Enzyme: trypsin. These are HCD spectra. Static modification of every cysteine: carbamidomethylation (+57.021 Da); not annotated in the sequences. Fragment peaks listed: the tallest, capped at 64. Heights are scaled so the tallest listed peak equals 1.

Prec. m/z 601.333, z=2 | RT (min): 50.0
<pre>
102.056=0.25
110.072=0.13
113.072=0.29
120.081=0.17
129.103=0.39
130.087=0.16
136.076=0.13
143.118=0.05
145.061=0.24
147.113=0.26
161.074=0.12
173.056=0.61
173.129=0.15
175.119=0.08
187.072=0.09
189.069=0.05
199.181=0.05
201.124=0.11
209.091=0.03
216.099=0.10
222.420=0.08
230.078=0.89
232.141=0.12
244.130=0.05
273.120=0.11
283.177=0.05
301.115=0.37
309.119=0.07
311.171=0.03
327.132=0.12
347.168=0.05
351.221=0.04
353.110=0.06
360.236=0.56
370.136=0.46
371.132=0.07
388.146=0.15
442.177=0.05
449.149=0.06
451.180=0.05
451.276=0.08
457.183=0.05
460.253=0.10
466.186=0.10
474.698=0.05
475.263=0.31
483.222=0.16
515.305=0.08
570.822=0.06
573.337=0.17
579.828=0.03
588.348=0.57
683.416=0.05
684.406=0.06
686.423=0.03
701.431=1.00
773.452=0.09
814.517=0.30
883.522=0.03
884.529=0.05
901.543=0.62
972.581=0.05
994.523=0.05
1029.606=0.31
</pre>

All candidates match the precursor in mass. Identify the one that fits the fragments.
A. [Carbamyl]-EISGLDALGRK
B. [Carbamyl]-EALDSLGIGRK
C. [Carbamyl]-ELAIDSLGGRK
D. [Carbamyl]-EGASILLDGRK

D, peptide [Carbamyl]-EGASILLDGRK.

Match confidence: near certain, 99%
Peak annotations: E immonium (102.056) | y1-H2O (129.103) | y1-NH3 (130.087) | a1 (145.061) | y1 (147.113) | b1 (173.056) | int SI-CO (173.129) | int SI (201.124) | int GAS (216.099) | b2 (230.078) | a3 (273.120) | b3 (301.115) | y6++ (351.221) | y3 (360.236) | b4-H2O (370.136) | b4 (388.146) | y8++ (451.276) | y4 (475.263) | b5-H2O (483.222) | y10++ (515.305) | y5 (588.348) | y6-H2O (683.416) | y6-NH3 (684.406) | y6 (701.431) | y7 (814.517) | y8-NH3 (884.529) | y8 (901.543) | y9 (972.581) | y10 (1029.606)